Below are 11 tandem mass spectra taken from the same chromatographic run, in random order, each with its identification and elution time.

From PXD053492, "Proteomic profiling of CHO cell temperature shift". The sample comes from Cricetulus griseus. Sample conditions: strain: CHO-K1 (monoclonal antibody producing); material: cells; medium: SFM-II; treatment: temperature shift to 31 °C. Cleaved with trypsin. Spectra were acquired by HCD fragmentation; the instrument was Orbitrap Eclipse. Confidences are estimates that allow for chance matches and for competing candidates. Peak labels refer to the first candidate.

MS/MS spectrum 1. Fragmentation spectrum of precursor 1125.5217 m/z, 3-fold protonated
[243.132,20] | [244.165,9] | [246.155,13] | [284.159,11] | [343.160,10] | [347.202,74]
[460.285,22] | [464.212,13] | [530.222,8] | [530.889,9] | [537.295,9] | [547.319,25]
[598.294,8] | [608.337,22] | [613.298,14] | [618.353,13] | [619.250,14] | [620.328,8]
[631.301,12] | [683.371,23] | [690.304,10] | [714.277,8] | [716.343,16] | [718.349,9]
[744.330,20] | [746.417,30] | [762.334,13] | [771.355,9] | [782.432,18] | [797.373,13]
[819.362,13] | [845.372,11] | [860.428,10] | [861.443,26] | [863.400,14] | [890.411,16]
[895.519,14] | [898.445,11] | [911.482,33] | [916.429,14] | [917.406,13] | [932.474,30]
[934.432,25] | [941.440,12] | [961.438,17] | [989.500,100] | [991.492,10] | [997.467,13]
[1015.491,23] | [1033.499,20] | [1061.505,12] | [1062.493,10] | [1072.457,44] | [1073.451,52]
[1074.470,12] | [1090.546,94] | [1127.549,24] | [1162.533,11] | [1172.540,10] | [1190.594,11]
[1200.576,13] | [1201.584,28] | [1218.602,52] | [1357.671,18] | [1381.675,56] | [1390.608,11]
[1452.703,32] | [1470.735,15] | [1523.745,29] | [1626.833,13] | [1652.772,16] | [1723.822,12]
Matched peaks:
m/z 246.155: y2
m/z 347.202: y3
m/z 460.285: y4
m/z 547.319: y5
m/z 618.353: y6
m/z 746.417: y7
m/z 861.443: y8
m/z 932.474: y9
m/z 989.500: y10
m/z 1090.546: y11
m/z 1218.602: y12
m/z 1381.675: y13
m/z 1452.703: y14
m/z 1523.745: y15
m/z 1652.772: y16
m/z 1723.822: y17
m/z 243.132: b2
m/z 631.301: b5
m/z 863.400: b7
m/z 934.432: b8
m/z 1033.499: b9
m/z 1200.576: y12-18
m/z 1201.584: y12-17
m/z 718.349: y14-17(2+)
m/z 1062.493: y21-18(2+)
m/z 1162.533: y23-18(2+)
m/z 613.298: b5-18
m/z 744.330: b6-18
m/z 845.372: b7-18
m/z 916.429: b8-18
m/z 1015.491: b9-18
m/z 343.160: int AAEA
m/z 464.212: int AYQT
Ranking:
#1 LETTWMTAVSLSEMAAEAAYQTGADQASITAR (confidence 0.90)
RT (min): 137.9

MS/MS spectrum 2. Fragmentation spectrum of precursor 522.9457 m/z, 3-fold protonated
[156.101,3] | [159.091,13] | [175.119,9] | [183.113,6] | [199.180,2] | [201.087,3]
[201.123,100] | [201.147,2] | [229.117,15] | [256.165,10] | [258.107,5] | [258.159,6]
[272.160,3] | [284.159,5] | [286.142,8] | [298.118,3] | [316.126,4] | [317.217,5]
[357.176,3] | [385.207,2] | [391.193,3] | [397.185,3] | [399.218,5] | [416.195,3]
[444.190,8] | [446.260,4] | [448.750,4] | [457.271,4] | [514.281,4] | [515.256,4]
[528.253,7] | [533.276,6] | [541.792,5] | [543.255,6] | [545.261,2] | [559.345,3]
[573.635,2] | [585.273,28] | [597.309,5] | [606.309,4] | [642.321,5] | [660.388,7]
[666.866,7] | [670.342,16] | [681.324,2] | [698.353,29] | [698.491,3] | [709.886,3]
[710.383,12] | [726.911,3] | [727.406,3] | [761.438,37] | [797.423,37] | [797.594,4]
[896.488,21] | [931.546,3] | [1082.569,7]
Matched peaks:
m/z 175.119: y1
m/z 391.193: y3
m/z 528.253: y4
m/z 585.273: y5
m/z 698.353: y6
m/z 797.423: y7
m/z 399.218: y7(2+)
m/z 896.488: y8
m/z 448.750: y8(2+)
m/z 1082.569: y9
m/z 541.792: y9(2+)
m/z 229.117: b2
m/z 286.142: b3
m/z 357.176: b4
m/z 681.324: y6-17
m/z 533.276: y9-17(2+)
m/z 201.123: a2
m/z 159.091: imm(W)
Ranking:
#1 DLGAKWVVLGHSER (confidence 0.90)
RT (min): 88.1

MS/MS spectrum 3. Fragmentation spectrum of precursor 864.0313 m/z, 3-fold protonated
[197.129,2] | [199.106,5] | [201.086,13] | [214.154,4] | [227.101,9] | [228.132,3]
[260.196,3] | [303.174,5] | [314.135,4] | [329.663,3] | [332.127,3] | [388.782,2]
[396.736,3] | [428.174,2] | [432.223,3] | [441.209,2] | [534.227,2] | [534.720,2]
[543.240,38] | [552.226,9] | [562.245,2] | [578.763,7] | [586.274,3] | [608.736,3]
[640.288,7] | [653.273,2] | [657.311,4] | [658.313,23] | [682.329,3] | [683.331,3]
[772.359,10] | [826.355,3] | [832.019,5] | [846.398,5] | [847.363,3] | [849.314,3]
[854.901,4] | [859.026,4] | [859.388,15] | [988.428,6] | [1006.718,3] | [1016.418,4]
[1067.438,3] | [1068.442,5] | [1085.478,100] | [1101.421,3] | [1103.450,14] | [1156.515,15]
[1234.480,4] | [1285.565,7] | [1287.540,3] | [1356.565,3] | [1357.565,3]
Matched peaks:
m/z 303.174: y2
m/z 432.223: y3
m/z 658.313: y5
m/z 329.663: y5(2+)
m/z 859.388: y7
m/z 988.428: y8
m/z 1085.478: y9
m/z 543.240: y9(2+)
m/z 1156.515: y10
m/z 578.763: y10(2+)
m/z 1285.565: y11
m/z 586.274: b5
m/z 657.311: b6
m/z 772.359: b7
m/z 1016.418: b9
m/z 1103.450: b10
m/z 1234.480: b11
m/z 1068.442: y9-17
m/z 640.288: b6-17
m/z 1287.540: b12-18
m/z 214.154: a2
m/z 199.106: int PE-28
m/z 201.086: int AE
m/z 227.101: int PE
m/z 314.135: int PES
m/z 332.127: int MAE
m/z 428.174: int PESN
Ranking:
#1 QISEQADEDSMAEAPESNPEEQR (confidence 0.99)
RT (min): 58.0

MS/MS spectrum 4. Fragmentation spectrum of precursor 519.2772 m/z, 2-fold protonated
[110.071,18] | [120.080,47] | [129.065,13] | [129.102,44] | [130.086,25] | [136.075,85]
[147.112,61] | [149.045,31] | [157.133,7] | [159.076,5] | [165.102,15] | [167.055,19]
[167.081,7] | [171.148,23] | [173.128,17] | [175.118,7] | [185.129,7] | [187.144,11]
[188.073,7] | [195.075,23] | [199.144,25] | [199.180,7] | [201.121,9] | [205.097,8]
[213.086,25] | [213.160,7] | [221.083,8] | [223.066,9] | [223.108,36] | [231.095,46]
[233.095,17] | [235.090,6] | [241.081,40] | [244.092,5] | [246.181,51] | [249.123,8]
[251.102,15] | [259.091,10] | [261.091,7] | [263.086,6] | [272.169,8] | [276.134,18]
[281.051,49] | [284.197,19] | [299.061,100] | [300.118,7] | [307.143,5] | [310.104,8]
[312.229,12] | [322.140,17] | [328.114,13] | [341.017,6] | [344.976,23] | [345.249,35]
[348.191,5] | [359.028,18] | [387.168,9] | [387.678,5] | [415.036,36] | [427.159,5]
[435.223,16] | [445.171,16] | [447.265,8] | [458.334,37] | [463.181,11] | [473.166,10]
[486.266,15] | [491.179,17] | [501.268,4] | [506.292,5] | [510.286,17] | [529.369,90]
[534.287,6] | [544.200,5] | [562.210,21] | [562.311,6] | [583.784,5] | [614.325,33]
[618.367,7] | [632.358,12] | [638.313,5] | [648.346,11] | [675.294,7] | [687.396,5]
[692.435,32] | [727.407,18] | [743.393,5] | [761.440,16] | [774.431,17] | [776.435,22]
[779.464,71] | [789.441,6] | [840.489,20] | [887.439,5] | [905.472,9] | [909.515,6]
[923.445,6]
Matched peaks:
m/z 147.112: y1
m/z 246.181: y2
m/z 345.249: y3
m/z 458.334: y4
m/z 529.369: y5
m/z 692.435: y6
m/z 779.464: y7
m/z 259.091: b2
m/z 129.102: y1-18
m/z 130.086: y1-17
m/z 241.081: b2-18
m/z 328.114: b3-18
m/z 491.179: b4-18
m/z 562.210: b5-18
m/z 675.294: b6-18
m/z 231.095: a2
m/z 284.197: int ALV
m/z 322.140: int SYA
m/z 348.191: int YAL
m/z 435.223: int SYAL
m/z 136.075: imm(Y)
Ranking:
#1 EESYALVVK (confidence 0.99)
Probably mixed in: VVLLGAPNAGK, charge 2, m/z 519.82; its peaks: b2 199.144, b3 312.229, y5 486.266, y7 614.325, y8 727.407, y9 840.489
RT (min): 58.9

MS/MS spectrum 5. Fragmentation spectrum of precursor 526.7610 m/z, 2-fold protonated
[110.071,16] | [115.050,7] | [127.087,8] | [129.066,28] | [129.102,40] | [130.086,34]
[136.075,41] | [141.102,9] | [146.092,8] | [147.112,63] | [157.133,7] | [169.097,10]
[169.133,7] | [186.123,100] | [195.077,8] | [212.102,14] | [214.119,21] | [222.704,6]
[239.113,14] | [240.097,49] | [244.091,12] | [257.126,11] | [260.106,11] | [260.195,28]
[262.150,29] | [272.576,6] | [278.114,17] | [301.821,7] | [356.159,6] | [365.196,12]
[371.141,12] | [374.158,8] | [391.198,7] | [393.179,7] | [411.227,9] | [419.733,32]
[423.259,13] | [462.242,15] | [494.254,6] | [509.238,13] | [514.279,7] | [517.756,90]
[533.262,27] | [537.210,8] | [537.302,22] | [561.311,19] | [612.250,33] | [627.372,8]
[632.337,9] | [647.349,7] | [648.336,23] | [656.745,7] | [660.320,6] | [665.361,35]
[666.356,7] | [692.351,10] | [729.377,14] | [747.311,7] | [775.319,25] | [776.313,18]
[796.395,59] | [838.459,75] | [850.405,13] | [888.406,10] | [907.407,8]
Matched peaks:
m/z 147.112: y1
m/z 260.195: y2
m/z 423.259: y3
m/z 537.302: y4
m/z 665.361: y5
m/z 796.395: y6
m/z 257.126: b2
m/z 129.102: y1-18
m/z 130.086: y1-17
m/z 648.336: y5-17
m/z 239.113: b2-18
m/z 240.097: b2-17
m/z 371.141: b3-17
m/z 612.250: b5-18
m/z 775.319: b6-18
m/z 776.313: b6-17
m/z 888.406: b7-18
m/z 517.756: prec-18(2+)
m/z 260.106: int QM
m/z 278.114: int NY
m/z 391.198: int NYL
m/z 537.210: int MQNY
m/z 136.075: imm(Y)
Ranking:
#1 QQMQNYLK (confidence 0.99)
RT (min): 43.2

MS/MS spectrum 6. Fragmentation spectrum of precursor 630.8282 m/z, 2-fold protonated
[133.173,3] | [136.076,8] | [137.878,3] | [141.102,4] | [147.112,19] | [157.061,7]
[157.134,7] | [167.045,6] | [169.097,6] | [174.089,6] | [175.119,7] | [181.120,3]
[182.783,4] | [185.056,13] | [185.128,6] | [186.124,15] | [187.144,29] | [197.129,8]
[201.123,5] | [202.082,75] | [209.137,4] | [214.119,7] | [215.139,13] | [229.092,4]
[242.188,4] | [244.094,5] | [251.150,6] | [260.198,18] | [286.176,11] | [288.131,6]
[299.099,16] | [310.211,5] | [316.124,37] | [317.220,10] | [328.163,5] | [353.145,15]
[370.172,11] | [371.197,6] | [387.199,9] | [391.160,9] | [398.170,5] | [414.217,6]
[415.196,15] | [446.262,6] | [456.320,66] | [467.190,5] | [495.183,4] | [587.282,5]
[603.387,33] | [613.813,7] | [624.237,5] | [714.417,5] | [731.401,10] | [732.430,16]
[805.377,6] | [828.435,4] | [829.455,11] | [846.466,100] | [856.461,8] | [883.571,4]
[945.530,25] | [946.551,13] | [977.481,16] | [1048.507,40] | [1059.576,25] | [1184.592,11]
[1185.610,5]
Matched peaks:
m/z 147.112: y1
m/z 260.198: y2
m/z 456.320: y4
m/z 603.387: y5
m/z 732.430: y6
m/z 846.466: y7
m/z 945.530: y8
m/z 1059.576: y9
m/z 202.082: b2
m/z 316.124: b3
m/z 415.196: b4
m/z 242.188: y2-18
m/z 714.417: y6-18
m/z 829.455: y7-17
m/z 185.056: b2-17
m/z 299.099: b3-17
m/z 398.170: b4-17
m/z 174.089: a2
m/z 288.131: a3
m/z 387.199: a4
m/z 186.124: int NV-28
m/z 197.129: int PV
m/z 214.119: int NV
m/z 229.092: int NN
m/z 244.094: int NE
m/z 310.211: int PVL
m/z 328.163: int NNV
m/z 391.160: int NEF
Ranking:
#1 SNNVNEFPVLK (confidence 0.99)
RT (min): 68.7

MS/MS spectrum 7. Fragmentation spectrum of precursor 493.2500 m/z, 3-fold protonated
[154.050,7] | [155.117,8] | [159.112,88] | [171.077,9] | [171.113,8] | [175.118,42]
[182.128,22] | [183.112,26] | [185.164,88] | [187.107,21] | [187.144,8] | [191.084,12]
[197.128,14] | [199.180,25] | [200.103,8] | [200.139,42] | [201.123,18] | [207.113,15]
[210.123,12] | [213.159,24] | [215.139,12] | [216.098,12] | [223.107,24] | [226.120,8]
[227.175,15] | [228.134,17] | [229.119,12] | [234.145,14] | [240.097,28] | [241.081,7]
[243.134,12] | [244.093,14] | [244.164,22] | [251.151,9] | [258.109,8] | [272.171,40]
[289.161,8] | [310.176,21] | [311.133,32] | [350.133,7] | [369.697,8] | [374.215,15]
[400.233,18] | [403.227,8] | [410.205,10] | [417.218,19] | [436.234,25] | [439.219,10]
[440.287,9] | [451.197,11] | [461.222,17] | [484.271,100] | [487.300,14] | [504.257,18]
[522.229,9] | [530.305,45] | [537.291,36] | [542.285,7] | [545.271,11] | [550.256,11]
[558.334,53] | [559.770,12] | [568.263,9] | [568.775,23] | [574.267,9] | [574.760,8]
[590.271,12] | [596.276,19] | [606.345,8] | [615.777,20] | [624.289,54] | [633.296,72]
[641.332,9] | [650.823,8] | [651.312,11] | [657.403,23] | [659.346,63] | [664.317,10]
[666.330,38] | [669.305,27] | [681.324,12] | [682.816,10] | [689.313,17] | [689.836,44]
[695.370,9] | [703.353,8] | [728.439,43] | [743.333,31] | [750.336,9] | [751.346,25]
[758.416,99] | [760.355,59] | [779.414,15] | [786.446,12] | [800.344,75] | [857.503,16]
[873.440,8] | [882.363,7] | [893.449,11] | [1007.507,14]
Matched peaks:
m/z 175.118: y1
m/z 272.171: y2
m/z 400.233: y3
m/z 537.291: y4
m/z 666.330: y5
m/z 779.414: y6
m/z 893.449: y7
m/z 1007.507: y8
m/z 504.257: y8(2+)
m/z 568.775: y9(2+)
m/z 633.296: y10(2+)
m/z 689.836: y11(2+)
m/z 213.159: b2
m/z 559.770: y9-18(2+)
m/z 624.289: y10-18(2+)
m/z 568.263: b5-17
m/z 681.324: b6-18
m/z 185.164: a2
Ranking:
#1 VLEENNLEHQPR (confidence 0.99)
Probably mixed in: EQAVALAQR, charge 2, m/z 493.27; its peaks: b2 258.109, y3 374.215, y4 487.300, y5 558.334, y6 657.403, y7 728.439
RT (min): 36.7

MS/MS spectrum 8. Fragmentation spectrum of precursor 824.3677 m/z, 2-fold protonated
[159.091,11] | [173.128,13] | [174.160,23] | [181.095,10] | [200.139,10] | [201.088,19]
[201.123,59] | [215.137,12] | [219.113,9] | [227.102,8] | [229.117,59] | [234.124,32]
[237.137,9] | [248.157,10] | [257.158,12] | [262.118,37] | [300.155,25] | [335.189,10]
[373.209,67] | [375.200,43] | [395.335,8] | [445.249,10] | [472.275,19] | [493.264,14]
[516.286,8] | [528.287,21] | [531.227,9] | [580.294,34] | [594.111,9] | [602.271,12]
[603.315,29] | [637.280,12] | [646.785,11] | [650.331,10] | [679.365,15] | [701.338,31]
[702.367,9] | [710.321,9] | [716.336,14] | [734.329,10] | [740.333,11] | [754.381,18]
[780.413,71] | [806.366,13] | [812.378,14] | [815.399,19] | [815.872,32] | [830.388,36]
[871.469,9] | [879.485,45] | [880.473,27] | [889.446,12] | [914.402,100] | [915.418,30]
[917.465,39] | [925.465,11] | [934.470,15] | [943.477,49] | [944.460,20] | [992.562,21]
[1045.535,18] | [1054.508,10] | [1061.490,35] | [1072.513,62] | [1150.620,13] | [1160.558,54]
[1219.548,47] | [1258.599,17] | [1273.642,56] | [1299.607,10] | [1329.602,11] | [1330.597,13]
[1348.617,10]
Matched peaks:
m/z 373.209: y3
m/z 472.275: y4
m/z 914.402: y8
m/z 1061.490: y9
m/z 1219.548: y11
m/z 1348.617: y12
m/z 710.321: y13(2+)
m/z 229.117: b2
m/z 300.155: b3
m/z 734.329: b7
m/z 1330.597: y12-18
m/z 716.336: b7-18
m/z 201.123: a2
m/z 815.872: prec-17(2+)
Ranking:
#1 DLAEGTFPDDDVPEK (confidence 0.99)
RT (min): 79.1

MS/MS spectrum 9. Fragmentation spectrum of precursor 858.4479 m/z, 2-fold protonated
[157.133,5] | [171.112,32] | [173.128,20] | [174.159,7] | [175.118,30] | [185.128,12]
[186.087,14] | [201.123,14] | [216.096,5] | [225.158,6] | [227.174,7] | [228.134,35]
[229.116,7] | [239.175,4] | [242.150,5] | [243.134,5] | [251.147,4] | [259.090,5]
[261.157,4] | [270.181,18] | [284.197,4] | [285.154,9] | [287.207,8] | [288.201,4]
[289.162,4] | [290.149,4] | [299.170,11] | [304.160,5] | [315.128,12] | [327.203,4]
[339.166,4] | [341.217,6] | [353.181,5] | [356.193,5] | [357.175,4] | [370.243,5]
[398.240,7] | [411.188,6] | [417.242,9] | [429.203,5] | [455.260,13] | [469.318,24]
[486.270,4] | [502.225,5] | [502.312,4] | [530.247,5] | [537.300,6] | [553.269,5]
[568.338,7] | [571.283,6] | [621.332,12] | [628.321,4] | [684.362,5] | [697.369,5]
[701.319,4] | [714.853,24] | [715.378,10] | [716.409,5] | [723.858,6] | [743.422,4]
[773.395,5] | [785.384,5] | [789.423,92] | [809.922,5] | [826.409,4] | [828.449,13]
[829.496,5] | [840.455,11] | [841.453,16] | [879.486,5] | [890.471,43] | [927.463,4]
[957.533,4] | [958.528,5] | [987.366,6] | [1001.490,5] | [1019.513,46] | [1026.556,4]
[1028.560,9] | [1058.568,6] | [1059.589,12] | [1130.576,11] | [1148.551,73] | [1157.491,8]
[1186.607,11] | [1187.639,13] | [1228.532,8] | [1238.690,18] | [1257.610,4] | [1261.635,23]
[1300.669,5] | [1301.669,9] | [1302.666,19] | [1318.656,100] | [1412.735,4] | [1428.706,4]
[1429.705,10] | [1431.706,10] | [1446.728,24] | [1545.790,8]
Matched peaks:
m/z 175.118: y1
m/z 304.160: y2
m/z 417.242: y3
m/z 621.332: y5
m/z 789.423: y7
m/z 890.471: y8
m/z 1019.513: y9
m/z 1148.551: y10
m/z 1261.635: y11
m/z 1318.656: y12
m/z 1446.728: y13
m/z 723.858: y13(2+)
m/z 1545.790: y14
m/z 773.395: y14(2+)
m/z 171.112: b2
m/z 270.181: b3
m/z 398.240: b4
m/z 455.260: b5
m/z 568.338: b6
m/z 927.463: b9
m/z 1412.735: b14
m/z 1001.490: y9-18
m/z 1428.706: y13-18
m/z 1429.705: y13-17
m/z 714.853: y13-18(2+)
m/z 370.243: a4
m/z 186.087: int QG
m/z 228.134: int VQ
m/z 243.134: int LE
m/z 259.090: int EE
m/z 261.157: int FL
m/z 285.154: int VQG
m/z 299.170: int QGL
m/z 327.203: int VVQ
m/z 486.270: int PAGFL
Ranking:
#1 AVVQGLEETPAGFLER (confidence 0.99)
RT (min): 95.7

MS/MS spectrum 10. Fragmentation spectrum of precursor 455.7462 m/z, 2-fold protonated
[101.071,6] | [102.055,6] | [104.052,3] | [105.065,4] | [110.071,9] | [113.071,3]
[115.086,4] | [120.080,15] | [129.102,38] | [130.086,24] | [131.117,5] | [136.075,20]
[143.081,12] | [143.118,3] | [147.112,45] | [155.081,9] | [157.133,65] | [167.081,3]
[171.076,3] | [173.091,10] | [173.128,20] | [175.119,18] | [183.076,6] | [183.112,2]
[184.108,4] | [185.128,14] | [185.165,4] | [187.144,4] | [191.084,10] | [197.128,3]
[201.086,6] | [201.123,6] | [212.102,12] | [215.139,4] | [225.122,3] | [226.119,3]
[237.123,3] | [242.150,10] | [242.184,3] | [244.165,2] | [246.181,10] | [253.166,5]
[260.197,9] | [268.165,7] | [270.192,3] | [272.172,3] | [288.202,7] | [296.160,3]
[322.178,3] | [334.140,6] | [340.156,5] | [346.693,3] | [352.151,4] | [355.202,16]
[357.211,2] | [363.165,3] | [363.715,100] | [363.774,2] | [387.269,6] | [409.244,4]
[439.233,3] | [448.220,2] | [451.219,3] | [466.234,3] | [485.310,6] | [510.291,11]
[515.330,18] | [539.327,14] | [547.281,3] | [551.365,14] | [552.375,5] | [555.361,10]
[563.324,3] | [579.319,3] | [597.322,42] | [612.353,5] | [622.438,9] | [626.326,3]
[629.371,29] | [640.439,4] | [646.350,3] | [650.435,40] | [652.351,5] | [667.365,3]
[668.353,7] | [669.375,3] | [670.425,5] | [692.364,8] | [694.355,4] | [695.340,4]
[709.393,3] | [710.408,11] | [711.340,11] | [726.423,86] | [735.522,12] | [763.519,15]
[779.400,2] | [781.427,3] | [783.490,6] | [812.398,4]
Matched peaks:
m/z 147.112: y1
m/z 246.181: y2
m/z 409.244: y3
m/z 510.291: y4
m/z 597.322: y5
m/z 710.408: y6
m/z 201.086: b2
m/z 129.102: y1-18
m/z 130.086: y1-17
m/z 183.076: b2-18
m/z 296.160: b3-18
m/z 102.055: a1
m/z 173.091: a2
m/z 136.075: imm(Y)
Ranking:
#1 EAISTYVK (confidence 0.99)
RT (min): 45.0

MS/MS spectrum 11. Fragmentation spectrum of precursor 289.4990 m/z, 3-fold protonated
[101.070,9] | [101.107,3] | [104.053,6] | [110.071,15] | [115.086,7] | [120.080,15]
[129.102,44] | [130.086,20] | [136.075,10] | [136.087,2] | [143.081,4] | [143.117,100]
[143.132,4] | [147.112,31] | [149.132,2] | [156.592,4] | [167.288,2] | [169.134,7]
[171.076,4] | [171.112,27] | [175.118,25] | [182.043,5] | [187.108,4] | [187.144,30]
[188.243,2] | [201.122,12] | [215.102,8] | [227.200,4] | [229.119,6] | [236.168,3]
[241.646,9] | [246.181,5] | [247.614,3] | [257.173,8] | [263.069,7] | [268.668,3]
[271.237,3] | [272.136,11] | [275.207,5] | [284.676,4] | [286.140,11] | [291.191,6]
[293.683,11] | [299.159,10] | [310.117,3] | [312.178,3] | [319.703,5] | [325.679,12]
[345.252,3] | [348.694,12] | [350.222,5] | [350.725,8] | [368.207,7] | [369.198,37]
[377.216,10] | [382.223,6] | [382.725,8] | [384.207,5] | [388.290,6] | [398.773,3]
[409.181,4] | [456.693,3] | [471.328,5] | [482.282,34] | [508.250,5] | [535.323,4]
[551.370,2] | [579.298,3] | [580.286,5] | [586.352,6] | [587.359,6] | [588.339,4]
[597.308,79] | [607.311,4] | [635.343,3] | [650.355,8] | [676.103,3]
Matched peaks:
m/z 175.118: y1
m/z 312.178: y2
m/z 156.592: y2(2+)
m/z 369.198: y3
m/z 482.282: y4
m/z 241.646: y4(2+)
m/z 597.308: y5
m/z 299.159: y5(2+)
m/z 348.694: y6(2+)
m/z 384.207: y7(2+)
m/z 171.112: b2
m/z 579.298: y5-18
m/z 580.286: y5-17
m/z 143.117: a2
m/z 187.108: int VD-28
m/z 201.122: int DL-28
m/z 215.102: int VD
m/z 229.119: int DL
m/z 286.140: int AVD
m/z 110.071: imm(H)
Ranking:
#1 VAVDLGHR (confidence 0.99)
RT (min): 31.7